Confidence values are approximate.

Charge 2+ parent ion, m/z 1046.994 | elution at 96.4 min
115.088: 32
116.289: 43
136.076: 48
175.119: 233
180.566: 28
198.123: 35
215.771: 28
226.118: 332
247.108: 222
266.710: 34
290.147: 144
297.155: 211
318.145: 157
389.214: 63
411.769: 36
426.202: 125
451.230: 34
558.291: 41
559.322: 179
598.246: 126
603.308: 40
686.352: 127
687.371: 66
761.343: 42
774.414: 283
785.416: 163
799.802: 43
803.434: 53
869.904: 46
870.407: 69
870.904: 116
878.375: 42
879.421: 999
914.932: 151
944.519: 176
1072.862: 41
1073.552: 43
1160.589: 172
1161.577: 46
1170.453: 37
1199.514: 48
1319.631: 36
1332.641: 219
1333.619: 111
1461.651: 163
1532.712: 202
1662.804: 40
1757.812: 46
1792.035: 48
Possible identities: {"YTAPQAEGDSEGLSQGLVDR": "99%"}
Elemental formula: C87H137N25O35
Calculated mass: 2091.9709 Da
Bonds covered: 13 of 19
Observed mass: 2091.973 Da
Matched peaks: y1 at 175.119, y2 at 290.147, y3 at 389.214, y5 at 559.322, y6 at 687.371, y7 at 774.414, y9 at 944.519, y10 at 1073.552, y11 at 1160.589, y13 at 1332.641, y15 at 1532.712, y17 at 1757.812, y17++ at 879.421, y18++ at 914.932, b7 at 761.343, y17-H2O++ at 870.407, y17-NH3++ at 870.904, b2-H2O at 247.108, b3-H2O at 318.145, PQ-CO internal at 198.123, PQ internal at 226.118, APQ internal at 297.155, PQAEGD internal at 598.246, immonium Y at 136.076

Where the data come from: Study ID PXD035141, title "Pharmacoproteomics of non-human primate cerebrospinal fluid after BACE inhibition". The biological source of the sample is Macaca mulatta. Conditions of this sample: material: cerebrospinal fluid. Proteins were subjected to digestion with trypsin. For these measurements the instrument was Q Exactive and fragmentation was done by HCD.